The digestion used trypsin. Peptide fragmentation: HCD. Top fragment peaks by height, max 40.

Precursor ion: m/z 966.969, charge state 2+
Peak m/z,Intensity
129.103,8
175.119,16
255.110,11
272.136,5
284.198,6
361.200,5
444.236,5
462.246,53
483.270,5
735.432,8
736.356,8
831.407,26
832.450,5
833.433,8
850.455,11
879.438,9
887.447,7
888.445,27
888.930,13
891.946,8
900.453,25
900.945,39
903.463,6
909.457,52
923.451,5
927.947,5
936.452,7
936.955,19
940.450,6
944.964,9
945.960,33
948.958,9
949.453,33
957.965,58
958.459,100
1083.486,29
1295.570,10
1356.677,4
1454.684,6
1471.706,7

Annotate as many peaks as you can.
- 175.119: y1 +R
- 361.200: y2 +W
- 462.246: y3 +T
- 1083.486: y8
- 1295.570: y10 +PD
- 831.407: y13²⁺ +PRL
- 909.457: y14²⁺ +R
- 272.136: b2 +DR
- 735.432: b6
- 850.455: b7 +D
- 1356.677: b11
- 1471.706: b12 +D
- 736.356: b12²⁺
- 444.236: y3-H2O
- 900.453: y14-H2O²⁺
- 900.945: y14-NH3²⁺
- 255.110: b2-NH3
- 832.450: b7-H2O
- 833.433: b7-NH3
- 1454.684: b12-NH3
- 957.965: precursor-H2O²⁺
- 958.459: precursor-NH3²⁺

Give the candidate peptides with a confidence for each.
DRPRLPDNYTQDTWR
Confidence in the match: almost certain, 99%